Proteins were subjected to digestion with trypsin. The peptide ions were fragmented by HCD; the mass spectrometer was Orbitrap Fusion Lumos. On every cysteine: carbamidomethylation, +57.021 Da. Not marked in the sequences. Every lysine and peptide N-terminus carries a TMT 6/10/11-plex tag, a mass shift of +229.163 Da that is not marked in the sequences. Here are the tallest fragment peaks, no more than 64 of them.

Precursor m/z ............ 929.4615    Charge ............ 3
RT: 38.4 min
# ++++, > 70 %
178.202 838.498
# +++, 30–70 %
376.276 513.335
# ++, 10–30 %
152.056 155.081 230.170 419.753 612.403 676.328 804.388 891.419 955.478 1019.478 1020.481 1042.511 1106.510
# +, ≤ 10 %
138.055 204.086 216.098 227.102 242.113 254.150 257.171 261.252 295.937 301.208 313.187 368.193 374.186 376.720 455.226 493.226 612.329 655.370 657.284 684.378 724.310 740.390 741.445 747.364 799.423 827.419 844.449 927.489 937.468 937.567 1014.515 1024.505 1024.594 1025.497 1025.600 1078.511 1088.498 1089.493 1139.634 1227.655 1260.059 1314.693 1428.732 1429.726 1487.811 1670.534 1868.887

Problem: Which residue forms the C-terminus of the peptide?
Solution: It is lysine (K).

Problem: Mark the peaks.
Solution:
y1 +K	376.28
y2 +H	513.34
y2++	257.17
y3 +V	612.40
y4 +E	741.45
y5 +P	838.50
y5++	419.75
y6 +V	937.57
y7 +S	1024.59
y8 +D	1139.63
b1 +A	301.21
b5	676.33
b6 +A	747.36
b7 +G	804.39
b8 +S	891.42
b9 +Q	1019.48
b10 +S	1106.51
b5-CH4SO	612.33
b7-CH4SO	740.39
b8-CH4SO	827.42
b9-CH4SO	955.48
b10-CH4SO	1042.51
b10-H2O	1088.50
b10-NH3	1089.49
a10	1078.51
int. PG	155.08
int. SQ	216.10
int. PE	227.10
int. SPG	242.11
int. PGV	254.15
int. PGVN	368.19
int. PGVNS	455.23
cleaved tag	230.17
b9 M+1	1020.48

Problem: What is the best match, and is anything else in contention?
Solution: AM(ox)GGNAGSQSPGVNSSDSVPEVHK
How sure: very strong, 99%

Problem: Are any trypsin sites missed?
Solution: The peptide contains none.

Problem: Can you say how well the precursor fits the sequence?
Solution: Calculated m/z 929.4642 implies an error of -2.9 ppm.

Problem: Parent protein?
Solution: Golgin subfamily A member 5 (Golga5, Q9QYE6), residues 169 to 192.